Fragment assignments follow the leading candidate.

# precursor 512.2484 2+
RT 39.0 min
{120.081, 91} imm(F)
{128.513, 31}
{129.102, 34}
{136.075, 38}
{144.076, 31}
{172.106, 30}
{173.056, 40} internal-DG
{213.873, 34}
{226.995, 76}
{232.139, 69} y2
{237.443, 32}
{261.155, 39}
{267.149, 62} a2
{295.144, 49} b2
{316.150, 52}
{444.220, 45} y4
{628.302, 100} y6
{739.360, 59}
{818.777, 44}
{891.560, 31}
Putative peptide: FFTPSPDGR [0.99]
PTMs: none
Elemental formula: C47H66N12O14
Mass error: +0.1 ppm
Cleavages seen: 4 of 8
Residues whose order the peaks leave open: P4-S5, P6-D7, G8-R9

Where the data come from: The sample comes from Homo sapiens. Conditions of this sample: treatment: bait: KAT6A-TIF2 fusion. Enzyme used for proteolysis: trypsin. MS/MS on Orbitrap Exploris 480, fragmentation by HCD.